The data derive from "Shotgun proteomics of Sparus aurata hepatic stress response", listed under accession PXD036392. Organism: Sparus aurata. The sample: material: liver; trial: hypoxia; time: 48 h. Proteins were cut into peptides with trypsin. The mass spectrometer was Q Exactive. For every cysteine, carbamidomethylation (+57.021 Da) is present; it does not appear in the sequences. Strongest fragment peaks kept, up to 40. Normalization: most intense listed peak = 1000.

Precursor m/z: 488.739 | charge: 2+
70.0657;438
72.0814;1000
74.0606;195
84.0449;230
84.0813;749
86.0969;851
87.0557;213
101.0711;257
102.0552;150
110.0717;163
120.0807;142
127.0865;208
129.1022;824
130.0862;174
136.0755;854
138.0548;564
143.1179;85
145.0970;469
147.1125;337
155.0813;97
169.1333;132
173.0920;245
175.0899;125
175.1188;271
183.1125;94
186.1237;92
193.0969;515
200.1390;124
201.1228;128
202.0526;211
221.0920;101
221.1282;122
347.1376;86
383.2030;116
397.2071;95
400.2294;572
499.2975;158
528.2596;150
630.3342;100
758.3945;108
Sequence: AM(ox)QMVPQR [0.99]
Elemental formula: C39H69N13O12S2
Monoisotopic mass: 975.4630 Da
Matched intensity: 30%
Protein: Actinin alpha 4 (ACTN4, A0A671W9K9)
Neutral mass: 975.463 Da
Peaks accounted for: 70.0657 P immonium, 72.0814 V immonium, 84.0449 Q-NH3 immonium, 101.0711 Q immonium, 155.0813 b2-CH4SO, 175.1188 y1, 347.1376 b3, 383.2030 y3-NH3, 400.2294 y3, 499.2975 y4, 630.3342 y5, 758.3945 y6